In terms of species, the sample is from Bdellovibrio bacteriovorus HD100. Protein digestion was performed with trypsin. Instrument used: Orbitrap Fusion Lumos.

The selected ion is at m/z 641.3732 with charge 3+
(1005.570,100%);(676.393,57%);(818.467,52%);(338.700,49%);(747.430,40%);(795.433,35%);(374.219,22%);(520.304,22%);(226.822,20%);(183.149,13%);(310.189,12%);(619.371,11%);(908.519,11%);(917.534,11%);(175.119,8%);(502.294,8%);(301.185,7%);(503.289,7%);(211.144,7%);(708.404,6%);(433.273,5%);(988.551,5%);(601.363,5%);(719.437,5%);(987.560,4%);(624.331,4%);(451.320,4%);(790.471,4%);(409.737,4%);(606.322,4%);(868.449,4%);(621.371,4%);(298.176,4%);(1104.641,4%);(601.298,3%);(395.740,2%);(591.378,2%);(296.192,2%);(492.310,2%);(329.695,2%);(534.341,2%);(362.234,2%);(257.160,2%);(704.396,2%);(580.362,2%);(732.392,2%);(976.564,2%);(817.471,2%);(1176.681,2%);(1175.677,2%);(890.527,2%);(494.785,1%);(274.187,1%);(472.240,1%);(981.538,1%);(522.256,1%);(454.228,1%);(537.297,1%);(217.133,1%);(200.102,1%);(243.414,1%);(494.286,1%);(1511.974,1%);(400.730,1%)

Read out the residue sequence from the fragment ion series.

Precursor neutral mass is 1921.098 Da (m/z 641.3732, charge state 3+).

y ions: C-terminus first, starting mass water plus a proton (19.018):
y1 175.119: +156.101 = R
y2 274.187: +99.068 = V
y4 534.341: +260.154 = a gap (could be F + L/I, in either order)
y5 621.371: +87.030 = S
y6 708.404: +87.033 = S
y7 795.433: +87.029 = S
y8 908.519: +113.086 = L/I
y9 1005.570: +97.051 = P
y10 1104.641: +99.071 = V
y11 1175.677: +71.036 = A
What remains between the final y ion and the whole peptide (MH+)? 746.43 = a stretch that the mass alone does not identify

b series | from N-terminus | start H+ (1.007):
b1 362.234: +361.227 = G with the terminal +304.21
b2 433.273: +71.039 = A
b3 520.304: +87.031 = S
b4 619.371: +99.067 = V
b5 676.393: +57.022 = G
b6 747.430: +71.037 = A
b7 818.467: +71.037 = A
b8 917.534: +99.067 = V

Combined: (+304.21)-GASVGAAVPLSSS[260.154]VR. These steps give only the mass of each gap. I and L are not distinguished.

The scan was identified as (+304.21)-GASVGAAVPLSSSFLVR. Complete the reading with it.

260.154 = FL (calculated 260.152)
The whole peptide comes to 1921.096 Da, against 1921.098 measured.

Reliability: 99%
Identified fragments:
  175.119 y1
  274.187 y2
  534.341 y4
  621.371 y5
  708.404 y6
  795.433 y7
  908.519 y8
  1005.570 y9
  503.289 y9++
  1104.641 y10
  1175.677 y11
  362.234 b1
  433.273 b2
  520.304 b3
  619.371 b4
  676.393 b5
  747.430 b6
  818.467 b7
  917.534 b8
  257.160 y2-NH3
  987.560 y9-H2O
  988.551 y9-NH3
  494.286 y9-H2O++
  502.294 b3-H2O
  601.363 b4-H2O
  492.310 a3
  591.378 a4
  719.437 a6
  790.471 a7
  183.149 internal-PL-CO
  200.102 internal-GAA
  211.144 internal-PL
  298.176 internal-PLS
  472.240 internal-PLSSS
  1176.681 y11 iso1